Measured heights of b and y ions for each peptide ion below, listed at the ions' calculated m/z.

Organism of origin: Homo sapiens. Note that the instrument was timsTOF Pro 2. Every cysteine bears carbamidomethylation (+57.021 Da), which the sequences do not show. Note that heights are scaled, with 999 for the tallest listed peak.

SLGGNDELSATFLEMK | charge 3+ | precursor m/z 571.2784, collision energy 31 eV
278.153; I=930 = y2 | 407.196; I=886 = y3 | 520.278; I=364 = y9^2 | 520.280; I=559 = y4 | 544.236; I=804 = b6 | 667.348; I=641 = y5 |
673.279; I=760 = b7 | 756.356; I=459 = y14^2 | 768.396; I=999 = y6 | 786.363; I=572 = b8 | 926.465; I=722 = y8 | 1283.619; I=289 = y11

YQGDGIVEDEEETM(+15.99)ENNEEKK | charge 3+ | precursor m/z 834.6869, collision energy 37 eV
275.208; I=498 = y2 | 292.129; I=999 = b2 | 464.178; I=465 = b4 | 533.293; I=318 = y4 | 634.277; I=453 = y10^2 | 634.283; I=309 = b6 |
733.352; I=252 = b7 | 761.379; I=549 = y6 | 763.320; I=381 = y12^2 | 862.394; I=240 = b8 | 885.355; I=345 = y14^2 | 934.889; I=519 = y15^2 |
1019.942; I=387 = y17^2 | 1077.455; I=402 = y18^2 | 1105.966; I=495 = y19^2 | 1106.464; I=906 = b10 | 1138.505; I=399 = y9 | 1267.547; I=321 = y10 |
1364.549; I=150 = b12

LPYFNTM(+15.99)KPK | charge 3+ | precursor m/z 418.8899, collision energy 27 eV
244.166; I=861 = y2 | 372.261; I=748 = y3 | 374.207; I=541 = b3 | 522.763; I=812 = y8^2 | 571.289; I=999 = y9^2 | 620.344; I=507 = y5 |
734.387; I=748 = y6 | 881.455; I=655 = y7 | 1044.518; I=359 = y8

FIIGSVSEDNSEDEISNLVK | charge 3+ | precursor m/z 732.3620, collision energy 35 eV
246.181; I=518 = y2 | 261.160; I=819 = b2 | 374.244; I=624 = b3 | 431.265; I=453 = b4 | 473.308; I=393 = y4 | 518.297; I=504 = b5 |
560.340; I=999 = y5 | 617.366; I=495 = b6 | 673.424; I=601 = y6 | 704.398; I=416 = b7 | 789.860; I=772 = y14^2 | 802.467; I=796 = y7 |
833.440; I=532 = b8 | 917.494; I=911 = y8 | 948.467; I=564 = b9 | 967.963; I=467 = y18^2 | 1046.536; I=500 = y9 | 1062.510; I=351 = b10 |
1133.568; I=389 = y10 | 1149.542; I=537 = b11 | 1362.638; I=351 = y12 | 1393.612; I=282 = b13 | 1578.713; I=412 = y14

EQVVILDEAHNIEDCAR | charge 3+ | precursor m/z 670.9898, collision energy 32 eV
258.108; I=328 = b2 | 357.177; I=292 = b3 | 406.187; I=364 = y3 | 456.245; I=295 = b4 | 507.725; I=352 = y8^2 | 607.765; I=448 = y10^2 |
665.278; I=602 = y11^2 | 721.820; I=737 = y12^2 | 778.362; I=831 = y13^2 | 827.896; I=999 = y14^2 | 877.383; I=337 = y7 | 877.431; I=385 = y15^2 |
1085.479; I=232 = y9 | 1329.549; I=178 = y11

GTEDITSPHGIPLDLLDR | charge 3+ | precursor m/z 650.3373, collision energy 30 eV
288.119; I=214 = b3 | 403.146; I=618 = b4 | 403.230; I=328 = y3 | 421.243; I=621 = y7^2 | 516.230; I=492 = b5 | 516.314; I=243 = y4 |
574.825; I=598 = y10^2 | 617.278; I=319 = b6 | 623.351; I=310 = y11^2 | 631.341; I=255 = y5 | 666.867; I=375 = y12^2 | 717.391; I=592 = y13^2 |
744.425; I=419 = y6 | 773.933; I=363 = y14^2 | 831.446; I=999 = y15^2 | 841.478; I=264 = y7 | 895.968; I=516 = y16^2 | 954.562; I=249 = y8 |
1108.527; I=229 = b11

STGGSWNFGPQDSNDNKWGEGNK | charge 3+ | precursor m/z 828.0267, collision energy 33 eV
303.130; I=424 = b4 | 504.241; I=542 = y5 | 524.246; I=309 = y9^2 | 576.241; I=568 = b6 | 682.297; I=420 = y12^2 | 690.284; I=464 = b7 |
690.321; I=352 = y6 | 746.327; I=201 = y13^2 | 794.853; I=489 = y14^2 | 823.364; I=521 = y15^2 | 837.353; I=456 = b8 | 894.374; I=316 = b9 |
896.880; I=435 = b17^2 | 896.898; I=550 = y16^2 | 932.458; I=244 = y8 | 953.919; I=676 = y17^2 | 1046.959; I=536 = y18^2 | 1047.485; I=431 = y9 |
1090.475; I=219 = y19^2 | 1118.986; I=582 = y20^2 | 1119.485; I=999 = b11 | 1147.496; I=327 = y21^2 | 1234.512; I=190 = b12 | 1363.587; I=377 = y12

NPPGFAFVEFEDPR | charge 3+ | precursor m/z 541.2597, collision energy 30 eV
272.172; I=637 = y2 | 513.246; I=432 = b5 | 516.241; I=675 = y4 | 584.283; I=842 = b6 | 663.310; I=567 = y5 | 731.351; I=988 = b7 |
754.364; I=519 = y13^2 | 792.352; I=999 = y6 | 830.420; I=880 = b8 | 891.421; I=632 = y7 | 959.462; I=513 = b9

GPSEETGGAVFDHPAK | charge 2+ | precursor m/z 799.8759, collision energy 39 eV
315.203; I=655 = y3 | 452.262; I=669 = y4 | 500.199; I=596 = b5 | 567.289; I=472 = y5 | 601.246; I=578 = b6 | 658.268; I=431 = b7 |
714.357; I=999 = y6 | 786.326; I=495 = b9 | 813.425; I=408 = y7 | 885.395; I=504 = b10 | 998.505; I=586 = y10 | 1099.553; I=307 = y11 |
1147.490; I=518 = b12 | 1284.549; I=600 = b13 | 1444.670; I=238 = y14

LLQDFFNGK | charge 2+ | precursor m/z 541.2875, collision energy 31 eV
204.134; I=59 = y2 | 227.175; I=43 = b2 | 318.177; I=164 = y3 | 355.234; I=65 = b3 | 465.246; I=281 = y4 | 470.261; I=50 = b4 |
612.314; I=238 = y5 | 617.329; I=29 = b5 | 727.341; I=526 = y6 | 764.398; I=13 = b6 | 855.400; I=999 = y7 | 878.441; I=22 = b7 |
968.484; I=235 = y8

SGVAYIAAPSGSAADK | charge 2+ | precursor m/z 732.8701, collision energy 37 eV
244.129; I=255 = b3 | 315.166; I=392 = b4 | 478.230; I=999 = b5 | 491.246; I=55 = y5 | 548.267; I=189 = y6 | 591.314; I=292 = b6 |
662.351; I=228 = b7 | 732.352; I=862 = y8 | 733.388; I=18 = b8 | 803.389; I=517 = y9 | 874.427; I=860 = y10 | 987.511; I=249 = y11 |
1150.574; I=173 = y12 | 1221.611; I=114 = y13